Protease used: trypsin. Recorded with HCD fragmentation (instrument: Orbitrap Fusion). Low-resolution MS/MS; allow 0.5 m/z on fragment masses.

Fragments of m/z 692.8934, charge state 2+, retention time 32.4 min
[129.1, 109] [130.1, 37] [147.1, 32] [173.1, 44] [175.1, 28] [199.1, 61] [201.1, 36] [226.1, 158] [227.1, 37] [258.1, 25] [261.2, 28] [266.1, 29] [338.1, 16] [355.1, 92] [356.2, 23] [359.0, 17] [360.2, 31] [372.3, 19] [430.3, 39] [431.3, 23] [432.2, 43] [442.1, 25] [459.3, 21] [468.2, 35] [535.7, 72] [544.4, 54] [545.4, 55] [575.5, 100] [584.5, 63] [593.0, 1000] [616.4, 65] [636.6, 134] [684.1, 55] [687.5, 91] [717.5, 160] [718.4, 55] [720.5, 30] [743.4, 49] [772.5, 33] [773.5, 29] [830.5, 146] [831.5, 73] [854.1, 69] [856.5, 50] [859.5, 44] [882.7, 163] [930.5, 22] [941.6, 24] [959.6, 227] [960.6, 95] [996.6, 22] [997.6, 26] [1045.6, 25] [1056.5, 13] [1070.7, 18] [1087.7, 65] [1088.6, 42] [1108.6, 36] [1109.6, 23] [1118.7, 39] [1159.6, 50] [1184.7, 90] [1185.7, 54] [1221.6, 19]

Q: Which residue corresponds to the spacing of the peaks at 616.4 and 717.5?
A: Taking the difference yields 101.1, in agreement with threonine (T), residue mass 101.0.

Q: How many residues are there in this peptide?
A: Its length is 12 residues.

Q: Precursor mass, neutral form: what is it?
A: In daltons, 1383.772, from (m/z − 1.00728) × 2.

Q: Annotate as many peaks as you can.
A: 129.1 = y(1)-H2O; 147.1 = y(1); 173.1 = a(2); 201.1 = b(2); 258.1 = y(2)-H2O; 432.2 = y(3); 544.4 = y(9)++; 545.4 = y(4); 593.0 = y(10)++; 616.4 = y(5); 636.6 = y(11)++; 717.5 = y(6); 718.4 = y(6) 13C; 830.5 = y(7); 831.5 = y(7) 13C; 941.6 = y(8)-H2O; 959.6 = y(8); 960.6 = y(8) 13C; 1070.7 = y(9)-NH3; 1087.7 = y(9); 1088.6 = y(9) 13C; 1184.7 = y(10); 1185.7 = y(10) 13C; 1221.6 = b(11)-NH3

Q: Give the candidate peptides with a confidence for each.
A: LSPQELTALREK [very strong, 99%]

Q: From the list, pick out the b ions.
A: b2.